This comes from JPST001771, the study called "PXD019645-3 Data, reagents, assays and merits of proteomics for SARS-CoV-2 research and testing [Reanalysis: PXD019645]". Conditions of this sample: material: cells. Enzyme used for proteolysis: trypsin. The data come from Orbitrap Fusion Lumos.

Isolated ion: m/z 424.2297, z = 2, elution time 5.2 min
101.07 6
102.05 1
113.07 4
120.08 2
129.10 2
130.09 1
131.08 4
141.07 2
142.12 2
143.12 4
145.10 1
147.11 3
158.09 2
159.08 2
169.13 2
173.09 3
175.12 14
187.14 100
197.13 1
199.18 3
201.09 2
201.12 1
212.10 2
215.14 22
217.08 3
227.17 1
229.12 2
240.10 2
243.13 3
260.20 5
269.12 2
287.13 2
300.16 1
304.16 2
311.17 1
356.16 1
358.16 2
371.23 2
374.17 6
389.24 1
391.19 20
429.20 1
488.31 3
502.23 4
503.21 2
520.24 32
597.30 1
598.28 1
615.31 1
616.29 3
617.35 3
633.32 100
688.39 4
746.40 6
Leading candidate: TLLESER
Posterior probability: 50%
Could also be: TILESER (prob. 50%)
Peak identities (top candidate):
| m/z | ion |
|---|---|
| 102.05 | imm. E |
| 158.09 | y1-NH3 |
| 175.12 | y1 |
| 187.14 | a2 |
| 197.13 | b2-H2O |
| 199.18 | LL-CO internal |
| 215.14 | b2 |
| 217.08 | ES internal |
| 227.17 | LL internal |
| 243.13 | LE internal |
| 287.13 | y2-NH3 |
| 304.16 | y2 |
| 374.17 | y3-NH3 |
| 391.19 | y3 |
| 502.23 | y4-H2O |
| 503.21 | y4-NH3 |
| 520.24 | y4 |
| 615.31 | y5-H2O |
| 616.29 | y5-NH3 |
| 633.32 | y5 |
| 746.40 | y6 |